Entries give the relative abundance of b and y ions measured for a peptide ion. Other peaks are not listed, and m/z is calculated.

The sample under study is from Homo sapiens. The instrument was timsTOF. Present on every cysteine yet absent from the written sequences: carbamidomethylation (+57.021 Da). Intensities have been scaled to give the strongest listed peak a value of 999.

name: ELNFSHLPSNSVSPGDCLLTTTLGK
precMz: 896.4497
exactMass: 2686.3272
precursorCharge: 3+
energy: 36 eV
peaks:
- mz: 243.13
  intensity: 612
  label: "b2"
- mz: 357.18
  intensity: 360
  label: "b3"
- mz: 418.27
  intensity: 376
  label: "y4"
- mz: 423.77
  intensity: 419
  label: "y8++"
- mz: 503.78
  intensity: 269
  label: "y9++"
- mz: 519.31
  intensity: 419
  label: "y5"
- mz: 613.79
  intensity: 306
  label: "b11++"
- mz: 620.36
  intensity: 354
  label: "y6"
- mz: 638.33
  intensity: 612
  label: "y12++"
- mz: 663.33
  intensity: 489
  label: "b12++"
- mz: 681.85
  intensity: 956
  label: "y13++"
- mz: 706.84
  intensity: 999
  label: "b13++"
- mz: 731.38
  intensity: 473
  label: "y14++"
- mz: 733.45
  intensity: 220
  label: "y7"
- mz: 755.37
  intensity: 156
  label: "b14++"
- mz: 774.90
  intensity: 623
  label: "y15++"
- mz: 841.42
  intensity: 311
  label: "b7"
- mz: 846.53
  intensity: 242
  label: "y8"
- mz: 923.96
  intensity: 650
  label: "y18++"
- mz: 1006.56
  intensity: 542
  label: "y9"
- mz: 1025.51
  intensity: 435
  label: "b9"
- mz: 1034.49
  intensity: 435
  label: "b19++"
- mz: 1121.59
  intensity: 333
  label: "y10"
- mz: 1139.55
  intensity: 263
  label: "b10"
- mz: 1178.61
  intensity: 612
  label: "y11"
- mz: 1223.11
  intensity: 510
  label: "y23++"
- mz: 1226.58
  intensity: 124
  label: "b11"
- mz: 1275.66
  intensity: 569
  label: "y12"
- mz: 1279.65
  intensity: 145
  label: "y24++"
- mz: 1325.65
  intensity: 263
  label: "b12"
- mz: 1362.69
  intensity: 333
  label: "y13"
- mz: 1412.68
  intensity: 333
  label: "b13"

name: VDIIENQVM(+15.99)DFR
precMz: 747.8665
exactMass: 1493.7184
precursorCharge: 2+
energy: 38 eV
peaks:
- mz: 322.19
  intensity: 565
  label: "y2"
- mz: 328.19
  intensity: 682
  label: "b3"
- mz: 437.21
  intensity: 484
  label: "y3"
- mz: 441.27
  intensity: 292
  label: "b4"
- mz: 570.31
  intensity: 186
  label: "b5"
- mz: 584.25
  intensity: 627
  label: "y4"
- mz: 683.32
  intensity: 428
  label: "y5"
- mz: 811.38
  intensity: 279
  label: "y6"
- mz: 925.42
  intensity: 130
  label: "y7"
- mz: 1054.46
  intensity: 999
  label: "y8"
- mz: 1167.55
  intensity: 254
  label: "y9"

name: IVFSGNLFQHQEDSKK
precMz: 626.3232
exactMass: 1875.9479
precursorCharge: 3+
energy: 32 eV
peaks:
- mz: 360.23
  intensity: 525
  label: "b3"
- mz: 362.24
  intensity: 807
  label: "y3"
- mz: 477.27
  intensity: 293
  label: "y4"
- mz: 504.28
  intensity: 262
  label: "b5"
- mz: 573.78
  intensity: 202
  label: "y9++"
- mz: 606.31
  intensity: 409
  label: "y5"
- mz: 630.32
  intensity: 434
  label: "y10++"
- mz: 687.34
  intensity: 308
  label: "y11++"
- mz: 715.85
  intensity: 519
  label: "y12++"
- mz: 734.37
  intensity: 605
  label: "y6"
- mz: 758.36
  intensity: 389
  label: "b13++"
- mz: 759.37
  intensity: 949
  label: "y13++"
- mz: 832.90
  intensity: 999
  label: "y14++"
- mz: 865.93
  intensity: 409
  label: "b15++"
- mz: 871.43
  intensity: 232
  label: "y7"
- mz: 882.44
  intensity: 989
  label: "y15++"
- mz: 999.49
  intensity: 454
  label: "y8"
- mz: 1146.55
  intensity: 500
  label: "y9"

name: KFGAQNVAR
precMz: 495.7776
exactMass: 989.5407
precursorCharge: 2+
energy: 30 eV
peaks:
- mz: 345.22
  intensity: 370
  label: "y3"
- mz: 404.23
  intensity: 375
  label: "b4"
- mz: 459.27
  intensity: 431
  label: "y4"
- mz: 532.29
  intensity: 157
  label: "b5"
- mz: 587.33
  intensity: 282
  label: "y5"
- mz: 646.33
  intensity: 350
  label: "b6"
- mz: 658.36
  intensity: 278
  label: "y6"
- mz: 715.38
  intensity: 999
  label: "y7"
- mz: 745.40
  intensity: 85
  label: "b7"
- mz: 816.44
  intensity: 431
  label: "b8"
- mz: 862.45
  intensity: 306
  label: "y8"

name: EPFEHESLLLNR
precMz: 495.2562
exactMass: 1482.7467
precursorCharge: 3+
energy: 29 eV
peaks:
- mz: 289.16
  intensity: 792
  label: "y2"
- mz: 402.25
  intensity: 999
  label: "y3"
- mz: 491.28
  intensity: 434
  label: "y8++"
- mz: 515.33
  intensity: 758
  label: "y4"
- mz: 628.41
  intensity: 413
  label: "y5"
- mz: 629.33
  intensity: 593
  label: "y10++"
- mz: 677.86
  intensity: 544
  label: "y11++"
- mz: 715.45
  intensity: 503
  label: "y6"
- mz: 844.49
  intensity: 503
  label: "y7"
- mz: 981.55
  intensity: 317
  label: "y8"

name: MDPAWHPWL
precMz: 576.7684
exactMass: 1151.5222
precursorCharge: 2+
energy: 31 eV
peaks:
- mz: 318.18
  intensity: 392
  label: "y2"
- mz: 415.23
  intensity: 476
  label: "y3"
- mz: 552.29
  intensity: 999
  label: "y4"
- mz: 738.37
  intensity: 833
  label: "y5"
- mz: 809.41
  intensity: 452
  label: "y6"
- mz: 906.46
  intensity: 369
  label: "y7"
- mz: 1021.49
  intensity: 571
  label: "y8"

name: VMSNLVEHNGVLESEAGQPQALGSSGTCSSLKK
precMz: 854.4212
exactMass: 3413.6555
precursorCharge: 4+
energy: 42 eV
peaks:
- mz: 388.29
  intensity: 211
  label: "y3"
- mz: 545.28
  intensity: 615
  label: "b5"
- mz: 556.27
  intensity: 788
  label: "y11++"
- mz: 760.89
  intensity: 749
  label: "y15++"
- mz: 853.43
  intensity: 471
  label: "y17++"
- mz: 855.41
  intensity: 999
  label: "b16++"
- mz: 910.45
  intensity: 711
  label: "b8"
- mz: 953.47
  intensity: 384
  label: "y19++"
- mz: 967.49
  intensity: 259
  label: "y9"
- mz: 996.48
  intensity: 125
  label: "b19++"
- mz: 996.99
  intensity: 500
  label: "y20++"
- mz: 1054.52
  intensity: 749
  label: "y10"
- mz: 1060.51
  intensity: 528
  label: "b20++"
- mz: 1111.54
  intensity: 461
  label: "y11"
- mz: 1224.59
  intensity: 250
  label: "b24++"
- mz: 1224.63
  intensity: 307
  label: "y12"
- mz: 1295.66
  intensity: 624
  label: "y13"
- mz: 1520.77
  intensity: 279
  label: "y15"

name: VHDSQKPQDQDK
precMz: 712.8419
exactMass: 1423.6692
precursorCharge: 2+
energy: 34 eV
peaks:
- mz: 390.20
  intensity: 123
  label: "y3"
- mz: 505.23
  intensity: 315
  label: "y4"
- mz: 567.25
  intensity: 999
  label: "b5"
- mz: 695.35
  intensity: 712
  label: "b6"
- mz: 730.34
  intensity: 465
  label: "y6"
- mz: 858.43
  intensity: 137
  label: "y7"
- mz: 1188.55
  intensity: 753
  label: "y10"